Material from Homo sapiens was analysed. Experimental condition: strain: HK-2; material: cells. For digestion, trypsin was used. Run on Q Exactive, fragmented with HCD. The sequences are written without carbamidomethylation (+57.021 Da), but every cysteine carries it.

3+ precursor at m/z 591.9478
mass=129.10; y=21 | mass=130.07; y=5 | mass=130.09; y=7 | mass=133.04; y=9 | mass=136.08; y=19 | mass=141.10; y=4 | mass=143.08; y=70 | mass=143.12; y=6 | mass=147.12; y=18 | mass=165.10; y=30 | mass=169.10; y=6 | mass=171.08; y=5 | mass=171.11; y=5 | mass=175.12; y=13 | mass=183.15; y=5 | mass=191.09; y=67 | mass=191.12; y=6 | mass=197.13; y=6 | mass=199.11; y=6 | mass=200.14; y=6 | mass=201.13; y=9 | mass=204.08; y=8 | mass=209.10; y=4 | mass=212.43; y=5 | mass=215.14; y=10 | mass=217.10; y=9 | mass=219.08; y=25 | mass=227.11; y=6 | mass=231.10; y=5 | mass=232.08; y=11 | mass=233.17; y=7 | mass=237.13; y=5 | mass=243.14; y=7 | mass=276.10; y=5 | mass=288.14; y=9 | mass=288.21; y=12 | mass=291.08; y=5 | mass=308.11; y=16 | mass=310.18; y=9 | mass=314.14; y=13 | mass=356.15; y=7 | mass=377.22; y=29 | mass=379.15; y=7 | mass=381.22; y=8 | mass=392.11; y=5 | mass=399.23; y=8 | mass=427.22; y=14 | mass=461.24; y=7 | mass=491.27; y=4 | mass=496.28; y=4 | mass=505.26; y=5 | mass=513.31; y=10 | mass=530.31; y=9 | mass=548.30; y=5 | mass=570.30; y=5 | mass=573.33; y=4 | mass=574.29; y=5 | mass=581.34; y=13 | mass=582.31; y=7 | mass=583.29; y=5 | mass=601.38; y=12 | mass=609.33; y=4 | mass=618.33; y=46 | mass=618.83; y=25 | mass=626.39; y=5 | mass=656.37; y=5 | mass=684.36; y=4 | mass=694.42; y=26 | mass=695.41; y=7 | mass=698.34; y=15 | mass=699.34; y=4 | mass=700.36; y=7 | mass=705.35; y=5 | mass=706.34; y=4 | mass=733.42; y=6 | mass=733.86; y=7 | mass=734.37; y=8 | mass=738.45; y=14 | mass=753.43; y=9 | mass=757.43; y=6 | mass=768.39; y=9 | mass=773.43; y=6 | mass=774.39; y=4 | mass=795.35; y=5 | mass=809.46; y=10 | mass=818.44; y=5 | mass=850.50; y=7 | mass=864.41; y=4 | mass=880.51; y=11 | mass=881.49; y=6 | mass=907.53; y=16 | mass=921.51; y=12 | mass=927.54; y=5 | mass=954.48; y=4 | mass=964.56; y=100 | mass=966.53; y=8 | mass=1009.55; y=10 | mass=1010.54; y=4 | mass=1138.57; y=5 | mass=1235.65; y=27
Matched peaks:
175.12 y1 +R
288.21 y2 +L
601.38 y5 +ALE
738.45 y6 +H
809.46 y7 +A
880.51 y8 +A
1009.55 y9 +E
505.26 y9²⁺
1138.57 y10 +E
1235.65 y11 +P
618.33 y11²⁺
698.34 y12²⁺ +C
733.86 y13²⁺ +A
308.11 b2 +FC
379.15 b3 +A
399.23 y3-H2O
513.31 y4-NH3
496.28 y9-H2O²⁺
609.33 y11-H2O²⁺
133.04 imm(C(cam))
Possible sequences:
- FCACPEEAAHALELR (prob. 99%)
PTMs: only the fixed ones | Chemical formula: C75H116N22O24S2 | Monoisotopic mass: 1772.7974 Da | Precursor mass error: +13.6 ppm | Explained intensity: 22% | Bond coverage: 11 of 14 | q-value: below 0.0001